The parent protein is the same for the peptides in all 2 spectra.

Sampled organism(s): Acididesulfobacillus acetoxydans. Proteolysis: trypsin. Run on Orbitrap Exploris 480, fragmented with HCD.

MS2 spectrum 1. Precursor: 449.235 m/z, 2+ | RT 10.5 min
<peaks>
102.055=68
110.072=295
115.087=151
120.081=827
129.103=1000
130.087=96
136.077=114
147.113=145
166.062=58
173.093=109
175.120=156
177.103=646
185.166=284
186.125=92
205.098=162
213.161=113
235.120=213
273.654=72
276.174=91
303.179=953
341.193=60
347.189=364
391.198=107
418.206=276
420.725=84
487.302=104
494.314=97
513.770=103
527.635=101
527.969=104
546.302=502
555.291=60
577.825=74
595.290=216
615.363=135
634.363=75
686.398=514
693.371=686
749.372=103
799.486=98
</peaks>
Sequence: GFFKDQR
Conf.: 99%
Identified fragments: y2 303.179, immonium F 120.081, y5 693.371, a2 177.103, y4 546.302, y5++ 347.189, y3 418.206, b5 595.290, b2 205.098, y1 175.120, int. FKD 391.198, int. FK 276.174, y6++ 420.725, y4++ 273.654

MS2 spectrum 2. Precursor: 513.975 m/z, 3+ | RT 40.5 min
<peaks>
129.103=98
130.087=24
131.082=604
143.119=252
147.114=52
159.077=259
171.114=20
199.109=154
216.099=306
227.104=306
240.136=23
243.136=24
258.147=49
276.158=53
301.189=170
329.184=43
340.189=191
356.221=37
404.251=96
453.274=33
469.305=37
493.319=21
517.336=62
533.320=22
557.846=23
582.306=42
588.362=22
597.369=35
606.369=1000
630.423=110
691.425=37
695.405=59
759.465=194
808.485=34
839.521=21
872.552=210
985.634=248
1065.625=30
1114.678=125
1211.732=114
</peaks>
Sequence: SAGIPELLELLKEK
Conf.: 99%
Identified fragments: y10++ 606.369, a2 131.082, b3 216.099, int. PE 227.104, b2 159.077, int. GI-CO 143.119, y8 985.634, y7 872.552, y6 759.465, int. IPE 340.189, a4 301.189, int. PE-CO 199.109, y9 1114.678, y10 1211.732, y5 630.423, y1-H2O 129.103, y3 404.251, y4 517.336, int. PELLEL 695.405, y2 276.158, y1 147.114, y2-H2O 258.147, b4 329.184, int. ELL 356.221, y12++ 691.425, int. LLEL 469.305, y10-H2O++ 597.369, int. IPEL 453.274, int. EL 243.136, y1-NH3 130.087, y9++ 557.846, y8++ 493.319, int. GI 171.114

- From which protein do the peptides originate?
  PRC-barrel domain protein (DEACI_0527, A0A8S0VVP1).

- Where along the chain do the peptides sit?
  GFFKDQR (45-51), SAGIPELLELLKEK (77-90).

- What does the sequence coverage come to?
  Sequence coverage: 21/256 residues, 8%.